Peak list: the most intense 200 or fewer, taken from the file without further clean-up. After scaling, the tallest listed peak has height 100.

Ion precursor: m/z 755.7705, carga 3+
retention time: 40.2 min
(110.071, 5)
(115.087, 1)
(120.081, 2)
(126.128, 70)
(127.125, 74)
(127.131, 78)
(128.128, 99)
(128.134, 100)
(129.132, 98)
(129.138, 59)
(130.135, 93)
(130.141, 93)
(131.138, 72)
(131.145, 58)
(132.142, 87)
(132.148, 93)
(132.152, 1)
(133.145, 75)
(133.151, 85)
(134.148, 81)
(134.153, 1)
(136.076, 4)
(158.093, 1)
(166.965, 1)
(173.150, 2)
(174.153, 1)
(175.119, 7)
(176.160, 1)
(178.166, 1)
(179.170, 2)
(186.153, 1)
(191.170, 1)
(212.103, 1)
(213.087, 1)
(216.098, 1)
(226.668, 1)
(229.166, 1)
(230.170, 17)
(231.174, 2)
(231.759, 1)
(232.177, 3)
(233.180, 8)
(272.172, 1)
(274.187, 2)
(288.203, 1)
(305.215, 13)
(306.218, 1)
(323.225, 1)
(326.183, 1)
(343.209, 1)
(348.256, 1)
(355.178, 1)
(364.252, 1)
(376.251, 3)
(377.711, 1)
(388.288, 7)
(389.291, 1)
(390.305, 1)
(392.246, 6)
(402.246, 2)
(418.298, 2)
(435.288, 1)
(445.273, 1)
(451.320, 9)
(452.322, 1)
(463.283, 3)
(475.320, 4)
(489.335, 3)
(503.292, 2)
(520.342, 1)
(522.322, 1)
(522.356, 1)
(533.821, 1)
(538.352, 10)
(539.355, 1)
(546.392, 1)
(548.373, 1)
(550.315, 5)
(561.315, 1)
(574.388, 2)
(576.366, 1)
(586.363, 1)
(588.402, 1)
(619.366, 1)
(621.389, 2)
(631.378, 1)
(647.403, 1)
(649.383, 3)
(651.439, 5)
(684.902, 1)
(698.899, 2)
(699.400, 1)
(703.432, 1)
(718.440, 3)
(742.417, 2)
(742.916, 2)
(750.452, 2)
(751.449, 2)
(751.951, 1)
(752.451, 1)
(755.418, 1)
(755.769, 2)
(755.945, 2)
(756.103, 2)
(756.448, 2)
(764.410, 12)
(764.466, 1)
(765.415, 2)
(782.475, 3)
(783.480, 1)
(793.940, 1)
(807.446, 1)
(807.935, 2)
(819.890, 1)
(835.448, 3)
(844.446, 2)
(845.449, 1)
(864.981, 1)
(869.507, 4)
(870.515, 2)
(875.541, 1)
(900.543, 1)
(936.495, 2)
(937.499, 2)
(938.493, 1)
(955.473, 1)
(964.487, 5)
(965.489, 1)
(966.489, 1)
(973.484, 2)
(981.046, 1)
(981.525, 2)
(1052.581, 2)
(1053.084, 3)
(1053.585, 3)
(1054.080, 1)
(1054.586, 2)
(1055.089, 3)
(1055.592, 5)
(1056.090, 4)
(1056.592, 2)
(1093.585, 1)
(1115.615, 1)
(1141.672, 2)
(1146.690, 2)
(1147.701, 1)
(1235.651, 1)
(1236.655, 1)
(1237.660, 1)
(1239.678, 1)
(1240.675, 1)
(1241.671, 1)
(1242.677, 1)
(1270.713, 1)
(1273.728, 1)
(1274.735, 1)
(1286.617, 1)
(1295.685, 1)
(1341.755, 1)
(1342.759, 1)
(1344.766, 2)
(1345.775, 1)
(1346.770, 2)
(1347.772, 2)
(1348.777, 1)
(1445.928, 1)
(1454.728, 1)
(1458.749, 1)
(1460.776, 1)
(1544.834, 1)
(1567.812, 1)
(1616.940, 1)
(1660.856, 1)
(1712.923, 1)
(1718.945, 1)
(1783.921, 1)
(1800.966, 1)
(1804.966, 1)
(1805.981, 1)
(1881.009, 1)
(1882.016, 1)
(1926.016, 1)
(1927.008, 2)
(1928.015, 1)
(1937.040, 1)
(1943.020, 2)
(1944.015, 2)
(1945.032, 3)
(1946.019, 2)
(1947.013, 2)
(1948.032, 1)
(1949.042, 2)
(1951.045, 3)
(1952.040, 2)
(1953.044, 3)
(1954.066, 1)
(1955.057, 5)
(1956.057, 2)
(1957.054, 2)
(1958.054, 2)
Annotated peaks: reporter at 126.128 | reporter at 127.125 | reporter at 127.131 | reporter at 128.128 | reporter at 128.134 | reporter at 129.132 | reporter at 129.138 | reporter at 130.135 | reporter at 130.141 | reporter at 131.138 | reporter at 131.145 | reporter at 132.142 | reporter at 132.148 | reporter at 132.152 | reporter at 133.145 | reporter at 133.151 | reporter at 134.148 | reporter at 134.153 | cleaved tag at 305.215 | cleaved tag 13C at 306.218 | a_1 at 364.252 | b_1 at 392.246 | a_2 at 435.288 | b_2-H2O at 445.273 | y_1 at 451.320 | y_1 13C at 452.322 | b_2 at 463.283 | y_2-H2O at 520.342 | a_3 at 522.322 | y_2 at 538.352 | y_2 13C at 539.355 | b_3 at 550.315 | a_4 at 621.389 | b_4-H2O at 631.378 | b_4 at 649.383 | y_3 at 651.439 | b_8++ at 698.899 | b_8++ 13C at 699.400 | b_9++ at 742.417 | b_9++ 13C at 742.916 | y_8++ at 751.449 | y_8++ 13C at 751.951 | y_8++ 13C2 at 752.451 | prec+++ at 755.769 | prec+++ 13C at 756.103 | b_5 at 764.410 | y_4-H2O at 764.466 | b_5 13C at 765.415 | y_4 at 782.475 | y_4 13C at 783.480 | b_10++ at 807.935 | b_6 at 835.448 | y_5 at 869.507 | y_5 13C at 870.515 | a_7 at 936.495 | b_7 at 964.487 | b_7 13C at 965.489 | b_7 13C2 at 966.489
First choice: [TMTpro]-SASVDAEK[TMTpro]SMLSK[TMTpro], probability 99%
Calculated monoisotopic mass: 2264.2868 Da
Error: +1.3 ppm
Intensity explained: 86%
Bond coverage: 12 of 12
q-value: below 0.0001
Order taken from the database: none

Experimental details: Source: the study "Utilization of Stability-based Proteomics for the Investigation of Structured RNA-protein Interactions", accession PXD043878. Source species: Homo sapiens. Protein digestion was performed with trypsin. MS2 spectra: HCD, acquired on Orbitrap Exploris 480.